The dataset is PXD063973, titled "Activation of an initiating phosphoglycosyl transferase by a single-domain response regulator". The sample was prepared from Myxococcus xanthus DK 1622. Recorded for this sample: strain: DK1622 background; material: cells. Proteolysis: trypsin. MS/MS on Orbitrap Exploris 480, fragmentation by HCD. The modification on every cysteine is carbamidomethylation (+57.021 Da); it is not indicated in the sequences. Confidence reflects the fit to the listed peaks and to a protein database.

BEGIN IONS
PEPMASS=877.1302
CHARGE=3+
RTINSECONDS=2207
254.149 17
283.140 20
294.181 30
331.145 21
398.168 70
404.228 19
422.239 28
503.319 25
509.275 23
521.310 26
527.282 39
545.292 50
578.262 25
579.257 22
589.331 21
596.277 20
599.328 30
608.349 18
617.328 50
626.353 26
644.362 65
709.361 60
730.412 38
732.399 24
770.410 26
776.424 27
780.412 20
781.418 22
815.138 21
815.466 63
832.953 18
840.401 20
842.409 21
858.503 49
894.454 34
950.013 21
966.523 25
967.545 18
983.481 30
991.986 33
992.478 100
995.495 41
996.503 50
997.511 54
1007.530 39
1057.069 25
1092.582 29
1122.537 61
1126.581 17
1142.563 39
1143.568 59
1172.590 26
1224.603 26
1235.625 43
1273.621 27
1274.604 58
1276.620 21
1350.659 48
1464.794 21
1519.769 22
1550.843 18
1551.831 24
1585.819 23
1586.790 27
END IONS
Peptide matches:
1) KQDAVLDPVLTVDPDSVSLEVFSR [possible, 60%]
Observed mass: 2628.369 Da
Annotated peaks: 1235.625 (y11) | 1350.659 (y12) | 770.410 (b7) | 966.523 (b9) | 732.399 (y6-H2O)
Likely also present: VASSSLVPANDPTLMFTNAGMVQFK/3 at m/z 875.77, with 294.181 (y2) | 422.239 (y3) | 521.310 (y4) | 545.292 (b6) | 644.362 (b7) | 780.412 (y7) | 894.454 (y8) | 995.495 (y9) | 1142.563 (y10)